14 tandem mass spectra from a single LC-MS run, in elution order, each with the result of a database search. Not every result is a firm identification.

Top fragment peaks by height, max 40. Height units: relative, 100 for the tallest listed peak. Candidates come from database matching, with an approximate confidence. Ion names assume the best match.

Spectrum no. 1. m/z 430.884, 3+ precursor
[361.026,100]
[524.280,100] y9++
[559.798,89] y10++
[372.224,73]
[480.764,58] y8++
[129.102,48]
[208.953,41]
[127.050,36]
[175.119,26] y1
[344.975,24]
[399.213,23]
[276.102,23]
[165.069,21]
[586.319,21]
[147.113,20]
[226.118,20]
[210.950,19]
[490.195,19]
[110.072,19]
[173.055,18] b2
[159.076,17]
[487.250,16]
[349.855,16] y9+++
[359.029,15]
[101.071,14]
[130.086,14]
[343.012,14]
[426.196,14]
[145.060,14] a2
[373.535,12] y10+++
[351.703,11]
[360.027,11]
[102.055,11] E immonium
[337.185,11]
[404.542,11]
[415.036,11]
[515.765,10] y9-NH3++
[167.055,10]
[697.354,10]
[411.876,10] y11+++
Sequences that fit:
  GDASGLKRN(+0.98)SER (65%)
  something else (35%)

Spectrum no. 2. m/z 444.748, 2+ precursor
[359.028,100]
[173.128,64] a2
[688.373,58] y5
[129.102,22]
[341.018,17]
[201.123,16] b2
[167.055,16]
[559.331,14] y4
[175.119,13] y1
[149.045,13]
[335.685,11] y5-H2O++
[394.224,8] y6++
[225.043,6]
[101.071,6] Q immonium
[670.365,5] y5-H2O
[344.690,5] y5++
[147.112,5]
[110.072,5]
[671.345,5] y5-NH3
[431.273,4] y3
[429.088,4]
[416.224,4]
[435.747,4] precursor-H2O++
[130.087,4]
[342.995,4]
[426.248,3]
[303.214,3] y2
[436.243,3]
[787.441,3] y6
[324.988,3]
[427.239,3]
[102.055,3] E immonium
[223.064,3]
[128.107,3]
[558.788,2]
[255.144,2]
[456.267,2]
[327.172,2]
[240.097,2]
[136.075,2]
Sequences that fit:
  TVEQQKR (99%)

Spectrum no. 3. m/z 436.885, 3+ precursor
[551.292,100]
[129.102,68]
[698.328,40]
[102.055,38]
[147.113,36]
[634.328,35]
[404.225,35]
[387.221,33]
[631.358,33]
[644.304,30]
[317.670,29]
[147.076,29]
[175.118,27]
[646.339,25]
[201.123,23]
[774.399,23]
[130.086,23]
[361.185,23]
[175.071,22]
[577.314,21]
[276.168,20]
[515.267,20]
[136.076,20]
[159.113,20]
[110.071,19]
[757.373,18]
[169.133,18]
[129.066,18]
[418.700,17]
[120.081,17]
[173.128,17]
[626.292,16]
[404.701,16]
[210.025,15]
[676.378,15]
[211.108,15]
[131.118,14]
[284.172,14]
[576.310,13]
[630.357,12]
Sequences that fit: no confident match

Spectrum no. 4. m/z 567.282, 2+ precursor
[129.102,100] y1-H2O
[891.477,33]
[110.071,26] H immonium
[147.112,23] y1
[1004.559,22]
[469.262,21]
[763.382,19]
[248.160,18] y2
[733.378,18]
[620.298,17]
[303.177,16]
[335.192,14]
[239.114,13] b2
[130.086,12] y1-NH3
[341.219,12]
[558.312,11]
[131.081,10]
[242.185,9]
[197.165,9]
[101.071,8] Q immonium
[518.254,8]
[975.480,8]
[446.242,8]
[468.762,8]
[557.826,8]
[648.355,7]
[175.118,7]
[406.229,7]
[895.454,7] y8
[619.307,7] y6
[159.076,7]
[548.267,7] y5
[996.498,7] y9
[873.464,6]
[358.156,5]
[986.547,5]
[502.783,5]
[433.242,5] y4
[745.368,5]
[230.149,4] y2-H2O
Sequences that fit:
  HTYLAN(+0.98)GQTK (98%)

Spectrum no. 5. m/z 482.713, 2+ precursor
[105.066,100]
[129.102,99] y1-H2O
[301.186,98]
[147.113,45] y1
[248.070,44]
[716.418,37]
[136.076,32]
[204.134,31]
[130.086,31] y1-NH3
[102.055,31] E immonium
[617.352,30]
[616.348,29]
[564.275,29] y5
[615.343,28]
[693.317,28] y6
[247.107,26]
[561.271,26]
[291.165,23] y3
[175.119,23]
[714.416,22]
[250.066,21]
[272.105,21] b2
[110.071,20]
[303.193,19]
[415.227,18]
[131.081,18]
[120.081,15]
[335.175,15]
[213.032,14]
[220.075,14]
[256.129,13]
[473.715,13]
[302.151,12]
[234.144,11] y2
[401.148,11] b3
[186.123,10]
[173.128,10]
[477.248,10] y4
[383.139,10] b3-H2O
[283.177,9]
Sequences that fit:
  C(+39.99)KESWGSK (75%)
  something else (25%)

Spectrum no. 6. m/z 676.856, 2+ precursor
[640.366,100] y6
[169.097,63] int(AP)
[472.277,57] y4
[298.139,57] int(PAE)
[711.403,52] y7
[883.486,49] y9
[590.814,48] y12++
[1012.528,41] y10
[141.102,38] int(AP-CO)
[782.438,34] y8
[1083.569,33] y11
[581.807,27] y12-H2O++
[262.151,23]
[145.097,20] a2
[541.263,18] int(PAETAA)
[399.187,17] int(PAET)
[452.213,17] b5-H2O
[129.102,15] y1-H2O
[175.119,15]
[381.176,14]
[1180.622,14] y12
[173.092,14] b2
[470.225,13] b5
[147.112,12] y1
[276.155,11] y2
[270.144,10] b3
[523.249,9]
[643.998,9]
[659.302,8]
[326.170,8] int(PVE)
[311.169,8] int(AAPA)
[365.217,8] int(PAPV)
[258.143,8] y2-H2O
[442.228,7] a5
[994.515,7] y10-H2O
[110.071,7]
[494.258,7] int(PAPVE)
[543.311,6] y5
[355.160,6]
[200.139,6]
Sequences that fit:
  TAPAETAAPAPVEK (99%)

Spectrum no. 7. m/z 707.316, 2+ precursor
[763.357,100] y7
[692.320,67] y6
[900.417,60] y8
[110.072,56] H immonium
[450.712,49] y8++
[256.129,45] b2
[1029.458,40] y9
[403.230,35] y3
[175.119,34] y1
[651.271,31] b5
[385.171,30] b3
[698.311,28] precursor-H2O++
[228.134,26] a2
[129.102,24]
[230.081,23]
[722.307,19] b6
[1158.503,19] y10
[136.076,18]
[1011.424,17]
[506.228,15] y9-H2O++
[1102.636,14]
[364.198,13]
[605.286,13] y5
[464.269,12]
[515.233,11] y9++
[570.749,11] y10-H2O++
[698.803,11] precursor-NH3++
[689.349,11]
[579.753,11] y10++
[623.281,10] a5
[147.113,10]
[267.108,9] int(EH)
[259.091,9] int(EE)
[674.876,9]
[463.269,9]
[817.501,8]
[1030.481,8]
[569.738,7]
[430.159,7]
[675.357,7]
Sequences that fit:
  (+27.99)-NIEEHASSDVER (85%)
  something else (15%)

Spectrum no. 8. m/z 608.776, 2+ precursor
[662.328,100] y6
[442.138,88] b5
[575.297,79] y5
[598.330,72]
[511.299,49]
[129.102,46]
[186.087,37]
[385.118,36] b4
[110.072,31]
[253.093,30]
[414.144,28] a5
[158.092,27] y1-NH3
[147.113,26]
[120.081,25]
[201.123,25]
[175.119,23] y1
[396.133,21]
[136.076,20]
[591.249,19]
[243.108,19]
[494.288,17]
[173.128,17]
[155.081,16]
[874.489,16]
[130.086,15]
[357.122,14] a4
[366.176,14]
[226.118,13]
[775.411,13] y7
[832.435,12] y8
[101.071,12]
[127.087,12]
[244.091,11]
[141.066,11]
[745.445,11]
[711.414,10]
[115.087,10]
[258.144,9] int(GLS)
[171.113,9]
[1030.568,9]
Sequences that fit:
  C(+39.99)SGPGLSP(+15.99)GMVR (30%)
  C(+39.99)SGPGLSPGM(+15.99)VR (5%)
  something else (65%)
Localization is not certain.

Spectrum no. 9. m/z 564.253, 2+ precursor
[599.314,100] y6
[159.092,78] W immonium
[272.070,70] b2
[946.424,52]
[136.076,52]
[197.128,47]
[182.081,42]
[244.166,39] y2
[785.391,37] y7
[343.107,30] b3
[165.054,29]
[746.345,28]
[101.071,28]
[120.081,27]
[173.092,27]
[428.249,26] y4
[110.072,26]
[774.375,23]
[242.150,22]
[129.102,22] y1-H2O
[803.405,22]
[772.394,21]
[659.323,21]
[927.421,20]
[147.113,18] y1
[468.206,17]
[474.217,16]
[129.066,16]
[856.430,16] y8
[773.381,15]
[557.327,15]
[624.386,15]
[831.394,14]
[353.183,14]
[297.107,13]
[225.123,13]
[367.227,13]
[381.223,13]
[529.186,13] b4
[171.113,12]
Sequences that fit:
  C(+57.02)Q(-17.03)AWGNPSPK (90%)

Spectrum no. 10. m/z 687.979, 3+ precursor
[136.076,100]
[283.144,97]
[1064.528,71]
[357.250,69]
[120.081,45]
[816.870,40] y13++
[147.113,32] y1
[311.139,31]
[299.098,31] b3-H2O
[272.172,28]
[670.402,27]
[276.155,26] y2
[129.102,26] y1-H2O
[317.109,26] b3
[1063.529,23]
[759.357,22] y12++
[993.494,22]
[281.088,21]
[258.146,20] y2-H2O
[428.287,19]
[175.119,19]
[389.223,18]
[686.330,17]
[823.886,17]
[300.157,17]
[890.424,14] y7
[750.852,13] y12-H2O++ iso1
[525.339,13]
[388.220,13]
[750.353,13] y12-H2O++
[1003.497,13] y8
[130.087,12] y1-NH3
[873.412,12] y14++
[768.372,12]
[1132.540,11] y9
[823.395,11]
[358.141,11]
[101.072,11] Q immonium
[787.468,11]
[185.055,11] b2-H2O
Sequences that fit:
  (+27.99)-SSNLDEQQELVERDDEK (70%)
  SS(+27.99)NLDEQQELVERDDEK (10%)
  S(+27.99)SNLDEQQELVERDDEK (10%)
Localization is not certain.

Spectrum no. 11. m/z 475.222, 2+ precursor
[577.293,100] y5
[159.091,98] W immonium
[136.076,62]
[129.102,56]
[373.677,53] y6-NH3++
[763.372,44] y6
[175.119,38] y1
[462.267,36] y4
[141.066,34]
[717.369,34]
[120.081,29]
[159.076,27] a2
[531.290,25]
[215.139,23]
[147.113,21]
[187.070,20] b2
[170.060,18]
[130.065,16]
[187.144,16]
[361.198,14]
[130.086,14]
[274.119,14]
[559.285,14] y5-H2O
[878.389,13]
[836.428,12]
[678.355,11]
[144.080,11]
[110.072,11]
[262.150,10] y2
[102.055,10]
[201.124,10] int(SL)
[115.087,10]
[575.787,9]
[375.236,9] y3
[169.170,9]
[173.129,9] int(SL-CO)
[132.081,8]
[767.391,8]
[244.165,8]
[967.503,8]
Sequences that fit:
  ADWS(+27.99)SLSR (90%)

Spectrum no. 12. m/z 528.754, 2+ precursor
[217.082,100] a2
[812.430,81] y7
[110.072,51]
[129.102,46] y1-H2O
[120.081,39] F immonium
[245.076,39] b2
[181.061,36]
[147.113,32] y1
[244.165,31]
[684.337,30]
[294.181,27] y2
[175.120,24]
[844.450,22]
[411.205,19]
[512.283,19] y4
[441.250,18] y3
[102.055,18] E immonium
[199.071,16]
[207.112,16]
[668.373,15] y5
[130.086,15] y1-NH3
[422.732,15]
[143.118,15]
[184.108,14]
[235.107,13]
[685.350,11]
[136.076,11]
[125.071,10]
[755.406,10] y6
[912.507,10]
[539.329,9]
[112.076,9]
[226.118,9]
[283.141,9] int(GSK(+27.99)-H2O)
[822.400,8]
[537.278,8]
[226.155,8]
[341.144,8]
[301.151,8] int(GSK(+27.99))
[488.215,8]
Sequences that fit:
  DEGSK(+27.99)AFFK (90%)

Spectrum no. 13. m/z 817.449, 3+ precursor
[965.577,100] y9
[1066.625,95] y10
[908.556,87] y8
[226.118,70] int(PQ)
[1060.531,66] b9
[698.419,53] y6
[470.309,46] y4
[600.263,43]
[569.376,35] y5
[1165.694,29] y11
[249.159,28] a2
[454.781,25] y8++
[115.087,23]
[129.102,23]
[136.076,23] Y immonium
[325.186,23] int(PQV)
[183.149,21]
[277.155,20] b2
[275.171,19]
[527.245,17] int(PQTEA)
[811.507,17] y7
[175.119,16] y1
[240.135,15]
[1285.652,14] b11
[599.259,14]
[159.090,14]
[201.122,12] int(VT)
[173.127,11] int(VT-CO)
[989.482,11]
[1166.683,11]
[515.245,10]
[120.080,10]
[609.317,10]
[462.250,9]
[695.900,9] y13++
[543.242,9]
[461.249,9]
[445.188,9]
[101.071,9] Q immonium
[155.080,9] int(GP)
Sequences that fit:
  IYEKPQTEAPQVTGPIEVPVVR (99%)

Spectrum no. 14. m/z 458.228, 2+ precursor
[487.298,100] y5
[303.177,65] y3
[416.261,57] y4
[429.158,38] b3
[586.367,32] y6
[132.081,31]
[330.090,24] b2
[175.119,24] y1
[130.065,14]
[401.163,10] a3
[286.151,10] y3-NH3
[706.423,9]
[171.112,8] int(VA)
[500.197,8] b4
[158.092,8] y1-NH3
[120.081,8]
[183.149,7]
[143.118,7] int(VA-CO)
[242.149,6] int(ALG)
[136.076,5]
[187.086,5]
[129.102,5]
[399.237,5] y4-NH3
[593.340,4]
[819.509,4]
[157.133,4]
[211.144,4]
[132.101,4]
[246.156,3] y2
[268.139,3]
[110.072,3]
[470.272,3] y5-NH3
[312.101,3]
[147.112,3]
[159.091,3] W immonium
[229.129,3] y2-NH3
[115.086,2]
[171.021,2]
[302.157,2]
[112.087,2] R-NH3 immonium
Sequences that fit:
  C(+39.99)WVALGAR (75%)
  something else (25%)

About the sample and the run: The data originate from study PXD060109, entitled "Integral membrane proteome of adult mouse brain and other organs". The sample derives from Mus musculus. The proteins were cleaved with trypsin.